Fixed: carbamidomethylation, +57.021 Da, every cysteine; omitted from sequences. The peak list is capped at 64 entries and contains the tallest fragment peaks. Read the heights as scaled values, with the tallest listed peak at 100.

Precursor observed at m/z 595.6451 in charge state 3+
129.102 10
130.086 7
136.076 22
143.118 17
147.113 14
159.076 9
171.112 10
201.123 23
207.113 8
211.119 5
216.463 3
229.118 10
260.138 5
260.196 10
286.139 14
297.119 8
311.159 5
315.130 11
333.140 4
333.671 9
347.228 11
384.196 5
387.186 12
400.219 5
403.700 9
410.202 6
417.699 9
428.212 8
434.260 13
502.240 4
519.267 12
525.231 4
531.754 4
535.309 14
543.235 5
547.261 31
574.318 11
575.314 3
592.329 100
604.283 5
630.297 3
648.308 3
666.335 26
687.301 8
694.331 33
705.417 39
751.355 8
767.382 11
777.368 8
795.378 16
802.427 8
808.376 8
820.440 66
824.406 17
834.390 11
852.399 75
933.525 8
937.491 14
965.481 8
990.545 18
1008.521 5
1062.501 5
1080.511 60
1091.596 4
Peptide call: ARDGFFTGLDIGTSSIK
Estimated probability: 0.99
Also possible: none in contention
Mods: none
Molecular formula: C79H125N21O26
Calculated monoisotopic mass: 1783.9105 Da
Precursor mass error: +1.7 ppm
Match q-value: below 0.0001
From protein: Cell division protein FtsA (ftsA, A0AAX1JZP4)
Organism: Streptococcus mutans
Residues the ladder does not order: A1-F5
Ion assignments: 129.102 = y1-H2O, 130.086 = y1-NH3, 143.118 = int GL-CO, 147.113 = y1, 159.076 = int TG, 171.112 = int GL, 201.123 = int SI, 211.119 = b2-NH3, 229.118 = int LD, 260.196 = y2, 286.139 = int GLD, 333.140 = int GTSS, 347.228 = y3, 387.186 = int TGLD, 417.699 = b8-H2O++, 434.260 = y4, 519.267 = a5, 531.754 = b10-H2O++, 535.309 = y5, 547.261 = b5, 574.318 = y6-H2O, 592.329 = y6, 666.335 = a6, 694.331 = b6, 705.417 = y7, 767.382 = a7, 777.368 = b7-H2O, 795.378 = b7, 802.427 = y8-H2O, 820.440 = y8, 824.406 = a8, 834.390 = b8-H2O, 852.399 = b8, 933.525 = y9, 937.491 = a9, 965.481 = b9, 990.545 = y10, 1062.501 = b10-H2O, 1080.511 = b10, 1091.596 = y11

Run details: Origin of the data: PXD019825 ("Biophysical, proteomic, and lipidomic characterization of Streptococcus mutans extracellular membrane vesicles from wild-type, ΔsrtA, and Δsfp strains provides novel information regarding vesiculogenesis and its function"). Source organism: Streptococcus mutans serotype C. Experimental condition: material: cytoplasmic membrane; medium: Terleckyj defined medium; genotype: srtA deletion. Enzyme: trypsin. Measurements were performed with Q Exactive HF as the instrument.